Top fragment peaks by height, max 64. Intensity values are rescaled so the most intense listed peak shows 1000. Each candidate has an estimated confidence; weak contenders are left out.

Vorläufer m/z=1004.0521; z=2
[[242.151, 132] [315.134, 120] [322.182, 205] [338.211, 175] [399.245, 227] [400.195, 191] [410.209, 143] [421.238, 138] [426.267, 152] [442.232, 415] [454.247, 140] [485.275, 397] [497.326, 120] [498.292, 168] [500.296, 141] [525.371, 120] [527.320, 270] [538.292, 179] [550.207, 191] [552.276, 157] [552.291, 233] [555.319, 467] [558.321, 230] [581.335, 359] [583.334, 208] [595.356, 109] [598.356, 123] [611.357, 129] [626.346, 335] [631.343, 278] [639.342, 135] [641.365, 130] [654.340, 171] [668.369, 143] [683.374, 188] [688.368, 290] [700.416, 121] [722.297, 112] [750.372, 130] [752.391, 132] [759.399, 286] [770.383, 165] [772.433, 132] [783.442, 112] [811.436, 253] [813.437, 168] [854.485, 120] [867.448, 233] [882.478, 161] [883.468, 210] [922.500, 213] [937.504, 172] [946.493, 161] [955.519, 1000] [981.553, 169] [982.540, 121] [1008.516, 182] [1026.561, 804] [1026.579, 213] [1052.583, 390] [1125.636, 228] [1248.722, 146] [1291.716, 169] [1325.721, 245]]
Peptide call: AELQLAGGAAVAPVAGGVEAAGK (near certain)
Mods: none
Elemental formula: C87H147N25O29
Error: +5.0 ppm
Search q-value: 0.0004
From protein: 5-methyltetrahydropteroyltriglutamate--homocysteine S-methyltransferase (CHLRE_03g180750v5, A8JH37)
Position in protein: 775-797
Taxon: Chlamydomonas reinhardtii
Order not shown by the fragments: A1-Q4, G8-A9, P13-V14, G17-K23
Peak identities:
| m/z | ion |
|---|---|
| 955.519 | y11 |
| 1026.561 | y12 |
| 555.319 | b5 |
| 442.232 | b4 |
| 1052.583 | b12 |
| 626.346 | b6 |
| 688.368 | y8 |
| 759.399 | y9 |
| 631.343 | y7 |
| 527.320 | a5 |
| 811.436 | b9 |
| 1125.636 | y13 |
| 683.374 | b7 |
| 538.292 | b5-NH3 |
| 937.504 | y11-H2O |
| 981.553 | b11 |
| 882.478 | b10 |
| 1248.722 | b14 |
| 242.151 | int. LQ |
| 598.356 | a6 |
| 783.442 | y19^2 |

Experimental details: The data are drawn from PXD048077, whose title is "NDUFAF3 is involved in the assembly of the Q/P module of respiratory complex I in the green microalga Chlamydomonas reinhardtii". Sample: Chlamydomonas reinhardtii. Recorded for this sample: material: purified mitochondria; extract: immunoprecipitation eluate. Cleavage enzyme: trypsin. The instrument used was Q Exactive.